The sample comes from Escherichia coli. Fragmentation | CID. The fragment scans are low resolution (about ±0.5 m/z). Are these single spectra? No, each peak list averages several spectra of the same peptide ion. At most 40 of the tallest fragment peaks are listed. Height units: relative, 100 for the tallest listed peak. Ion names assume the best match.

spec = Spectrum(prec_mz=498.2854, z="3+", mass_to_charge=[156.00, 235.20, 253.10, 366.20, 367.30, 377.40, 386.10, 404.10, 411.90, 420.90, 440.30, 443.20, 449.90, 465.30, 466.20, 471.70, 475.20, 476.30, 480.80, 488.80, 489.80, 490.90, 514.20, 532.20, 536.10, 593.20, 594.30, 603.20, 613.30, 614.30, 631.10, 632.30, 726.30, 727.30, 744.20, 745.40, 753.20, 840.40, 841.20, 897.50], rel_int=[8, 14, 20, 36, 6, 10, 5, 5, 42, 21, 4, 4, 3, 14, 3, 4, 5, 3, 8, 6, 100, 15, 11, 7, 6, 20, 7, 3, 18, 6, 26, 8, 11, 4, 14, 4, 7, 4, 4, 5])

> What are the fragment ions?
y13+++ = 465.30, b4 = 404.10, b6 = 532.20, b7 = 631.10, b8 = 744.20, b9++ = 420.90, b10++ = 489.80, b4-H2O = 386.10, b6-H2O = 514.20, b8-H2O = 726.30, b9-H2O++ = 411.90, b10-H2O++ = 480.80, b8-H2O isotope = 727.30

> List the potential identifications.
VGSC[Carbamidomethyl]GAVLPHVKLR (0.98)

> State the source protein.
Purine nucleoside phosphorylase DeoD-type (deoD, P0ABP8), residues 89 to 102.

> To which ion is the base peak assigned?
What appears at m/z 489.80 is b10++, namely the first 10 residues (VGSCGAVLPH), charge 2+.

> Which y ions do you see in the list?
y13.

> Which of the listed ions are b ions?
b4, b6, b7, b8, b9 and b10.